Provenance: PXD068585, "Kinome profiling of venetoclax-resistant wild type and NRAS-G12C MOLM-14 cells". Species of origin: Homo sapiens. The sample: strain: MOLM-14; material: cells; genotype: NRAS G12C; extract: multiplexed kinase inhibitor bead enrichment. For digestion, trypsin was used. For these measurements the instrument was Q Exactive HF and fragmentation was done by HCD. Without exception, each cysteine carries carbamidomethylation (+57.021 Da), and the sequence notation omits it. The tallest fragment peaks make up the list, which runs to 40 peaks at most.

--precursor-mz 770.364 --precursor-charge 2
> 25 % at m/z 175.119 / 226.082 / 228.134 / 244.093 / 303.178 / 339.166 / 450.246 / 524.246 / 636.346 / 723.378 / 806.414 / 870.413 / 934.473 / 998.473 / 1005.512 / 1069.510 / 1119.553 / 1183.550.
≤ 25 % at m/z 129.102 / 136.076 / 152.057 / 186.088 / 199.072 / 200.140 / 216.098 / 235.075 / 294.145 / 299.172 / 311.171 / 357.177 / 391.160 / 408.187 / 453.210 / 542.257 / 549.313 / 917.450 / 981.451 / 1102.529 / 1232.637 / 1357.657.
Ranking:
  ENLNAQM[Oxidation]SSVFQR, probability 0.99
Elemental formula: C63H102N20O23S
Theoretical neutral mass: 1538.7147 Da
Bond coverage: 11 of 12
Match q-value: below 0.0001
Source protein: Exportin-4 (XPO4, Q9C0E2)
Position in protein: 213-225
Taxon: Homo sapiens
Measured neutral mass: 1538.713 Da
What each peak is:
m/z 175.12: y1
m/z 186.09: internal-NA
m/z 200.14: internal-NL-CO
m/z 216.10: a2
m/z 226.08: b2-H2O
m/z 228.13: internal-NL
m/z 235.08: internal-M[Oxidation]S
m/z 244.09: b2
m/z 299.17: internal-LNA
m/z 303.18: y2
m/z 339.17: b3-H2O
m/z 357.18: b3
m/z 450.25: y3
m/z 453.21: b4-H2O
m/z 524.25: b5-H2O
m/z 542.26: b5
m/z 549.31: y4
m/z 636.35: y5
m/z 723.38: y6
m/z 806.41: y7-CH4SO
m/z 870.41: y7
m/z 934.47: y8-CH4SO
m/z 981.45: y8-NH3
m/z 998.47: y8
m/z 1005.51: y9-CH4SO
m/z 1069.51: y9
m/z 1119.55: y10-CH4SO
m/z 1183.55: y10
m/z 1232.64: y11-CH4SO